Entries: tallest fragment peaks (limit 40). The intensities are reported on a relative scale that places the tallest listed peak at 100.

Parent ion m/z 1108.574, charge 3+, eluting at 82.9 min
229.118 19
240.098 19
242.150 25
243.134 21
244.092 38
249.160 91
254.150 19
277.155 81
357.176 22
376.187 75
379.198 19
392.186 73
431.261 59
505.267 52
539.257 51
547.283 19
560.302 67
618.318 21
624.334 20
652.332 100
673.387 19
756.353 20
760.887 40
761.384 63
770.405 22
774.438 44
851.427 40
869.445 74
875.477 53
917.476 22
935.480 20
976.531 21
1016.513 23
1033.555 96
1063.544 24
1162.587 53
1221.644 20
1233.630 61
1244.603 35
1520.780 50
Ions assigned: 431.26 = y4, 560.30 = y5 +E, 673.39 = y6 +L, 774.44 = y7 +T, 875.48 = y8 +T, 976.53 = y9 +T, 1033.56 = y10 +G, 1162.59 = y11 +E, 1233.63 = y12 +A, 277.16 = b2 +IY, 505.27 = b4 +LD, 652.33 = b5 +F, 935.48 = b8 +PSV, 1063.54 = b10 +GA, 1520.78 = b14, 1016.51 = y10-NH3, 917.48 = b8-H2O, 249.16 = a2, 624.33 = a5, 229.12 = int(LD), 243.13 = int(LE), 244.09 = int(EN), 357.18 = int(ENL), 376.19 = int(LDF)
Proposed peptides:
#1 IYLDFPSVGATENLIMAAALAEGTTTLENVAK (prob. 90%)
PTMs: none | Formula: C148H239N35O49S | Monoisotopic mass: 3322.7007 Da | Explained intensity: 67% | Backbone bonds with an ion: 15 of 31 | From protein: UDP-N-acetylglucosamine 1-carboxyvinyltransferase 1 (murAA, P70965) | Protein positions: 158-189 | Measured neutral mass: 3322.700 Da

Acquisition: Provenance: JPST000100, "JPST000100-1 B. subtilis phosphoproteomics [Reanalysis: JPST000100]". The sample was obtained from Bacillus subtilis. Sample conditions: extract: phosphopeptide enrichment. The protein sample was treated with trypsin for digestion. Mass spectrometer used: TripleTOF 5600.